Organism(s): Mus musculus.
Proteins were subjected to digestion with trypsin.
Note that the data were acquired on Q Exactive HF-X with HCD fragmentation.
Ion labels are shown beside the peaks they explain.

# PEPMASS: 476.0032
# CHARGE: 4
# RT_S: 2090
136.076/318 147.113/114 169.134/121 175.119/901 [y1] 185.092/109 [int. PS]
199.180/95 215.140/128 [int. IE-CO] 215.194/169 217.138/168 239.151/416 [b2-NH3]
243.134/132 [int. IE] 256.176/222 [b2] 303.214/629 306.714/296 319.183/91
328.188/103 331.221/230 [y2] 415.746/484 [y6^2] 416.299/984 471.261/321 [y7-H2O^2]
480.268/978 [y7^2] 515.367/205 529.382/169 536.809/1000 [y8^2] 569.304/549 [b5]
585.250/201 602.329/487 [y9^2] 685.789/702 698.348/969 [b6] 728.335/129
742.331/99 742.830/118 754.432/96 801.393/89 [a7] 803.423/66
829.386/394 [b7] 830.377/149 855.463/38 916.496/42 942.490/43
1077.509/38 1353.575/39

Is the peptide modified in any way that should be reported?
No reportable modification.

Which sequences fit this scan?
* VRPSEEMIELEKERR: near certain, 99%

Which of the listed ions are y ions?
y1, y2, y6, y7, y8 and y9.

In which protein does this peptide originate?
PALM2-AKAP2 fusion protein (Pakap, O54931), residues 405 to 419.

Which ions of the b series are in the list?
b2, b5, b6 and b7.

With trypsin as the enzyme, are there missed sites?
2, after K12 and R14.